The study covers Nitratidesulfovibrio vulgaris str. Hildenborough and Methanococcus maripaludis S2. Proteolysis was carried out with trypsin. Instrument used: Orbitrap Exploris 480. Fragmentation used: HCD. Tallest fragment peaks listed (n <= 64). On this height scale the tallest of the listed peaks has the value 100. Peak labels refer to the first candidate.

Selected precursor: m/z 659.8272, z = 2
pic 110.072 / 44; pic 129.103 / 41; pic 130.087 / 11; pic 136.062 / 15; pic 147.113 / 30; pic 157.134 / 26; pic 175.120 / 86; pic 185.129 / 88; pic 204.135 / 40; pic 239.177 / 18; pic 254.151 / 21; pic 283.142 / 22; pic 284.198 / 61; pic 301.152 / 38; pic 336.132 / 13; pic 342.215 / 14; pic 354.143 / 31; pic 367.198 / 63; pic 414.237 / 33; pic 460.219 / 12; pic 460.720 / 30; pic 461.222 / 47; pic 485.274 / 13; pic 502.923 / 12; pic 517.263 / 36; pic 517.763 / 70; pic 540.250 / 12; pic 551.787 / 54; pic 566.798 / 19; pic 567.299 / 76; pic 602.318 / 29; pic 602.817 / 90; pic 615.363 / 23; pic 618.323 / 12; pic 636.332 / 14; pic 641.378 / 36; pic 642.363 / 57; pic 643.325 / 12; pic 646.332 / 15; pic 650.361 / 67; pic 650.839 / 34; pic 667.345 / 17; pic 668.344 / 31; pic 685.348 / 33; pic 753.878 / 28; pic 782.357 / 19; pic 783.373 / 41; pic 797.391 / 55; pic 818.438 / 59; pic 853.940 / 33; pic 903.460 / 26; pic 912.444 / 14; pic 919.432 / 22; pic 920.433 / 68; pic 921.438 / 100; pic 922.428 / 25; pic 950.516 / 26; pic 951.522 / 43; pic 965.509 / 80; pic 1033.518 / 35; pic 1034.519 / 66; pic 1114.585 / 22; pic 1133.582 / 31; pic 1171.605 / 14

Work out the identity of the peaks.
m/z 175.12: y1
m/z 618.32: y5
m/z 818.44: y7
m/z 965.51: y8
m/z 551.79: y9++
m/z 354.14: b3
m/z 301.15: y5-NH3++
m/z 336.13: b3-H2O
m/z 110.07: imm H

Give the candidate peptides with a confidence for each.
- DTHFTVDEKAR [0.99]
Further peaks fit a co-eluting peptide: IAVLHDKGDYGK, 2+, precursor 658.36. Ions: y1 147.11, b2 185.13, y2 204.14, b3 284.20, y3 367.20, y6 667.35, y8 919.43